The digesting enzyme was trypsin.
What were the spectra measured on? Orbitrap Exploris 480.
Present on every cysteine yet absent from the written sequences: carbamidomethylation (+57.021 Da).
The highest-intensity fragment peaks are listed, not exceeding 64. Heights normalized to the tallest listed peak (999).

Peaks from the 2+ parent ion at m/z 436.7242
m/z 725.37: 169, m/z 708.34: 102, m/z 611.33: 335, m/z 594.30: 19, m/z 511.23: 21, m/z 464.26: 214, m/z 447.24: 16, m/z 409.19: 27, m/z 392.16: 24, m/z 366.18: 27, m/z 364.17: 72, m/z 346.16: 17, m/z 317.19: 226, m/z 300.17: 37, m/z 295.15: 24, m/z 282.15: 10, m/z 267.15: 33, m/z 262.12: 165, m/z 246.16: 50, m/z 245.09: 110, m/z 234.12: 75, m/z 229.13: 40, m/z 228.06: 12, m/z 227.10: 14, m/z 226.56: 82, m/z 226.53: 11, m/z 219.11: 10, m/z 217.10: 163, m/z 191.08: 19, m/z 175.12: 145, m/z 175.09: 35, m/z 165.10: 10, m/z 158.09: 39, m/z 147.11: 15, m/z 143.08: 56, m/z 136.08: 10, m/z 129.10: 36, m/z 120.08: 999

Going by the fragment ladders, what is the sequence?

Converting the precursor at m/z 436.7242 (2+) to neutral mass gives 871.434 Da.

We read the y series from the C-terminus, starting from water plus a proton (19.018):
y1 175.12: +156.10 = R
y2 246.16: +71.04 = A
y3 317.19: +71.03 = A
y4 464.26: +147.07 = F
y5 611.33: +147.07 = F
y6 725.37: +114.04 = N
Going from the last y ion to the whole peptide (MH+): 147.07 = F

b-ion series, N-terminus onward, starting at 1.007 (a proton):
b2 262.12: +261.11 = a gap that may be F + N (this step gives no order)
b3 409.19: +147.07 = F

FNFFAAR is the matched peptide, and its calculated mass is 871.434 Da.

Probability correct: 0.99
Interpreted peaks:
ion	m/z
imm F	120.08
internal AA	143.08
y1-NH3	158.09
y1	175.12
internal FA	219.11
y2-NH3	229.13
a2	234.12
b2-NH3	245.09
y2	246.16
b2	262.12
internal FF-CO	267.15
internal FF	295.15
y3-NH3	300.17
y3	317.19
internal FFA	366.18
b3-NH3	392.16
b3	409.19
y4-NH3	447.24
y4	464.26
y5-NH3	594.30
y5	611.33
y6-NH3	708.34
y6	725.37